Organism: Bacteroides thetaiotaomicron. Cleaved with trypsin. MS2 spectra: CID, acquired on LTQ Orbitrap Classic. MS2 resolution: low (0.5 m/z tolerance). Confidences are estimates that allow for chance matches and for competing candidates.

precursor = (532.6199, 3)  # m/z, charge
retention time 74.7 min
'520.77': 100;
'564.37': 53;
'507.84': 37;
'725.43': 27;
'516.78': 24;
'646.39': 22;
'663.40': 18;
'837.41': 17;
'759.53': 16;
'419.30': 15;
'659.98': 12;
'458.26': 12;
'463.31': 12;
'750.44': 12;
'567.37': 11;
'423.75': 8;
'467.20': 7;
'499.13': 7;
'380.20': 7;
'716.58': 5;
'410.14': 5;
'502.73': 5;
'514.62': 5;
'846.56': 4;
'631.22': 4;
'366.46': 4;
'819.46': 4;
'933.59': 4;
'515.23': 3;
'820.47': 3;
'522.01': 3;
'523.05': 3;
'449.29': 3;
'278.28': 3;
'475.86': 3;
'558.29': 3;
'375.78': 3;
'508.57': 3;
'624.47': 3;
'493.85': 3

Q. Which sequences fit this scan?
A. KALDAFISSVTNAMK
Confidence in the match: 0.99

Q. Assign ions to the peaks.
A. y2 at 278.28, y7 2+ at 375.78, b7 2+ at 380.20, y8 2+ at 419.30, b8 2+ at 423.75, b9-H2O 2+ at 458.26, y4 at 463.31, y9 2+ at 475.86, b10-H2O 2+ at 507.84, b10 2+ at 516.78, y5 at 564.37, b11 2+ at 567.37, b12 2+ at 624.47, b6 at 646.39, b13 2+ at 659.98, y6 at 663.40, b14 2+ or y14-H2O 2+ at 725.43, y7 at 750.44, b7 at 759.53, y8-H2O at 819.46, y8 at 837.41, b8 at 846.56, b9 at 933.59